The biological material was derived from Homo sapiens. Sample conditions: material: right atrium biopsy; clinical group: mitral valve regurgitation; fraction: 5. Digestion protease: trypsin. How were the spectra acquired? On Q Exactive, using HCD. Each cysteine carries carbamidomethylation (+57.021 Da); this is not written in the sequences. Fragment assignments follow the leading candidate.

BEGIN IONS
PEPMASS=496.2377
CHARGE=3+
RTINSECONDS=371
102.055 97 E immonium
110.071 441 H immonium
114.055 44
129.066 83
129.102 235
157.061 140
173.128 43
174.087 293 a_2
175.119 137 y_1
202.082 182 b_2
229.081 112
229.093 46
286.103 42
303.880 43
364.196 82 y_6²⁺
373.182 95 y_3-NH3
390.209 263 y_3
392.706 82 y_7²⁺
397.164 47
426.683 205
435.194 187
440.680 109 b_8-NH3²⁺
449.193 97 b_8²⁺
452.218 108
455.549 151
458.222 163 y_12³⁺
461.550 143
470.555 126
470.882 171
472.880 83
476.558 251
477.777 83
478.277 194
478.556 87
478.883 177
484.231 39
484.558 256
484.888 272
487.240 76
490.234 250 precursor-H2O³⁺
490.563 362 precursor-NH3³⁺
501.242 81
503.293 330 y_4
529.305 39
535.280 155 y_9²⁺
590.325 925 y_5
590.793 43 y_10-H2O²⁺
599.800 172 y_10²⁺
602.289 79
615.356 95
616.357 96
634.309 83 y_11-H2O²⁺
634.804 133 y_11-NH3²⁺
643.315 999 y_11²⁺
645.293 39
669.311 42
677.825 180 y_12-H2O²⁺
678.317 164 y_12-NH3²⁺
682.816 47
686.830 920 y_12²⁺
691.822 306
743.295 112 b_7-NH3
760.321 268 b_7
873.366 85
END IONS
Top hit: NSSEREGHSINTR
Confidence in the match: very strong
Alternative assignments: none found
PTMs: none | Chemical formula: C57H95N23O24 | Mass error: -0.5 ppm | Matched intensity: 62% | Cleavages seen: 10 of 12 | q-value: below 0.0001 | Precursor neutral mass: 1485.691 Da | Order taken from the database: R5-E6, N11-T12